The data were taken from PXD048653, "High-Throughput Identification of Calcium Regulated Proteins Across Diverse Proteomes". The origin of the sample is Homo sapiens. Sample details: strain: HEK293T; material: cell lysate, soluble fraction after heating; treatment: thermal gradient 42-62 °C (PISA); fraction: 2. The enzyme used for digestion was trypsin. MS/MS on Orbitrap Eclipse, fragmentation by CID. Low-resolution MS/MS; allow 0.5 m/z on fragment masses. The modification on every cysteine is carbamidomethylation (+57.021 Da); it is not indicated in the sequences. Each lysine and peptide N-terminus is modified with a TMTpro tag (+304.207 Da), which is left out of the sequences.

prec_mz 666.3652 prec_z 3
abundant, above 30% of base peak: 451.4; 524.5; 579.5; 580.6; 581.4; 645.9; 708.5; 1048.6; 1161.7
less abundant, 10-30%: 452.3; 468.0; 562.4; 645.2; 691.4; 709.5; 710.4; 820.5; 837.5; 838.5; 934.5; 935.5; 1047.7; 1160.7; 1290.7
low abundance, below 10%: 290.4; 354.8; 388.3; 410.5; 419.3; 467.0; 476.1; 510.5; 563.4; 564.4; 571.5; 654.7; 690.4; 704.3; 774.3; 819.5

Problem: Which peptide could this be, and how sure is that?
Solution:
1. WAQEDLLEEQK, 0.99

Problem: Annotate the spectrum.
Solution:
290.4 → y2++
354.8 → y3++
410.5 → b4++ or y4-H2O++
419.3 → y4++
451.4 → y1
452.3 → y1 iso1
467.0 → y5-H2O++
468.0 → b5++
476.1 → y5++
524.5 → b6++
562.4 → b2 or y2-NH3
579.5 → y2
580.6 → b7++
654.7 → y8++
690.4 → b3
691.4 → y3-NH3
708.5 → y3
774.3 → b10++
819.5 → b4
820.5 → y4-NH3
837.5 → y4
838.5 → y4 iso1
934.5 → b5
935.5 → b5 iso1
1047.7 → b6
1160.7 → b7
1161.7 → y7-NH3